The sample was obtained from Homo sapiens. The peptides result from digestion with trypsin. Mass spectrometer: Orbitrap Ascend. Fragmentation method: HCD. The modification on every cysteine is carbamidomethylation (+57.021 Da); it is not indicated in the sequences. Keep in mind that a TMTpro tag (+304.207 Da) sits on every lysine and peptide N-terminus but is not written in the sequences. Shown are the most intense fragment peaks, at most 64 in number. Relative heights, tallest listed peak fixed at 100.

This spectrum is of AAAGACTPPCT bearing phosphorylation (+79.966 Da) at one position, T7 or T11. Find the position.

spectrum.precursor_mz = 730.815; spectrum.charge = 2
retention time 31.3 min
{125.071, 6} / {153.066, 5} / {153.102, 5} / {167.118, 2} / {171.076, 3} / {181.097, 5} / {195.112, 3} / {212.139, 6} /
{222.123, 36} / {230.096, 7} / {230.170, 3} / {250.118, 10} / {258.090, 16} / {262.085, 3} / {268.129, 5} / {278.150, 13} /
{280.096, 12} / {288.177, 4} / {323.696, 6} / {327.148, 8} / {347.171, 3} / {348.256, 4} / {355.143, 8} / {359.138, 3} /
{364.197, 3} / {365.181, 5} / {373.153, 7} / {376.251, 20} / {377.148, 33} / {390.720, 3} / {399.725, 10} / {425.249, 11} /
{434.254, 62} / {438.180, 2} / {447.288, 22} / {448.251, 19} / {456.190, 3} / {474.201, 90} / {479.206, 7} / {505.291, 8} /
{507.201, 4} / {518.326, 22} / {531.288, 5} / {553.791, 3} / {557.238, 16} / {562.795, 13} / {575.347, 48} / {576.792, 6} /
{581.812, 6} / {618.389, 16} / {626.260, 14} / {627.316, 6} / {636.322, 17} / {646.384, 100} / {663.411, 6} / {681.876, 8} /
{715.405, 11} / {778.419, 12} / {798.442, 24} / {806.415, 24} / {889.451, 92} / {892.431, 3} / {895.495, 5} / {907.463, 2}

The site turns out to be T7: AAAGACT(ph)PPCT. Supporting ion data: y2 at 280.096, y3 at 377.148 and y4 at 474.201. Fit: T7, not T11.

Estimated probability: 0.99
Ions assigned: internal PP-CO = 167.118; internal PP = 195.112; internal PC-CO = 230.096; internal PC = 258.090; y2-H2O = 262.085; y2 = 280.096; a1 = 348.256; internal PPC = 355.143; y3-H2O = 359.138; b1 = 376.251; y3 = 377.148; b2 = 447.288; y4-H2O = 456.190; y4 = 474.201; b3 = 518.326; y5-H3PO4 = 557.238; b4 = 575.347; a5 = 618.389; b5 = 646.384; a6 = 778.419; b6 = 806.415; b7-H3PO4 = 889.451